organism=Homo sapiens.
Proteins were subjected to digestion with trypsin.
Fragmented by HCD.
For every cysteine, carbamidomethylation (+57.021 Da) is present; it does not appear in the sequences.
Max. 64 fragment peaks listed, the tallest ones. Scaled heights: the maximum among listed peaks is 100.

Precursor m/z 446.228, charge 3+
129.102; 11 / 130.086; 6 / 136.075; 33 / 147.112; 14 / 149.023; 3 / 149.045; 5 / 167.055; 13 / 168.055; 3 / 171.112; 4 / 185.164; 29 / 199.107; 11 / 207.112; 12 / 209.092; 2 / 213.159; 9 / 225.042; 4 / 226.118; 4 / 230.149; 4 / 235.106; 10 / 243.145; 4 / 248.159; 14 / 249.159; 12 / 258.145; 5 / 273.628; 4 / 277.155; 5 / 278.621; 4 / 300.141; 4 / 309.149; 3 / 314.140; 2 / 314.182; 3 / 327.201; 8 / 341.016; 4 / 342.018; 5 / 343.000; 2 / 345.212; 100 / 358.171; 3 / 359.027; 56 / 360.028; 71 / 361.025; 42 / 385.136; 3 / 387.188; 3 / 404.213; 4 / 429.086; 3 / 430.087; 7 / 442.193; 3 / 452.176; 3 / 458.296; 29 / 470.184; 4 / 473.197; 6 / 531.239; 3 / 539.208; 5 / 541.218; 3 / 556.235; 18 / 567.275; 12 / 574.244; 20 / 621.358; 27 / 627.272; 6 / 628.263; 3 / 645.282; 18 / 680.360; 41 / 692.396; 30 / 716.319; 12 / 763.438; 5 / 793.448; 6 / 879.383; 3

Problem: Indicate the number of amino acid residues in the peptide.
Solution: Length: 12 residues.

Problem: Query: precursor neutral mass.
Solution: 1335.662 Da, obtained as 3 × (m/z − 1.00728).

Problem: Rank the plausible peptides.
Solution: {"NKDDTAAYLPTK": "near certain"}

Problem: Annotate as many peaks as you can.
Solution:
y1-H2O 129.102
y1-NH3 130.086
Y immonium 136.075
y1 147.112
PT-CO internal 171.112
PT internal 199.107
AY-CO internal 207.112
b2-NH3 226.118
y2-H2O 230.149
AY internal 235.106
b2 243.145
y2 248.159
YL-CO internal 249.159
YL internal 277.155
b5-H2O^2+ 278.621
b6-H2O^2+ 314.140
y3-H2O 327.201
y3 345.212
b3 358.171
y4 458.296
b4 473.197
b5-H2O 556.235
b5 574.244
y5 621.358
b6-H2O 627.272
b6 645.282
y6 692.396
b7 716.319
y7 763.438
b8 879.383

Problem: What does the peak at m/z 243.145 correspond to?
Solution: m/z 243.145 = b2; the first 2 residues (NK), charge 1+.

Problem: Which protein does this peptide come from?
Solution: HEAT repeat-containing protein 5B (HEATR5B, Q9P2D3), residues 101 to 112.

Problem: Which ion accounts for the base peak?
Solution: Assignment for m/z 345.212: y3, i.e. the last 3 residues (PTK), charge 1+.